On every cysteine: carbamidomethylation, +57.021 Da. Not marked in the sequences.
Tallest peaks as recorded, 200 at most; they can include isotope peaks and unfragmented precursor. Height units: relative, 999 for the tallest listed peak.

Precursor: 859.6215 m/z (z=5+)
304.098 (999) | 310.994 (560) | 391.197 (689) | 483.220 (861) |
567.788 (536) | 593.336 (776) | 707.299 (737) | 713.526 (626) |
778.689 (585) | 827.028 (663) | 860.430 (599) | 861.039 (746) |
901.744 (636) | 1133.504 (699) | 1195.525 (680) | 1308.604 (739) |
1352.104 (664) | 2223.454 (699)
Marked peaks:
483.220  y4+
593.336  b11-H2O++
1308.604  y11+
707.299  y6+
391.197  int. DKF
1195.525  y10+
Shortlist:
  GLLDKFPLFTAVYQICYESRPVQEMLSCLQSHPEHT 60%
Neutral mass: 4293.071 Da

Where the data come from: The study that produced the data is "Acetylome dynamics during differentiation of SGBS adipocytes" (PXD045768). The sample under study is from Homo sapiens. Recorded for this sample: strain: SGBS; material: differentiating adipocytes (cells); treatment: adipogenic differentiation; extract: acetyl-lysine immunoaffinity enriched peptides. Protein digestion was performed with trypsin. Mass spectrometer used: Q Exactive HF.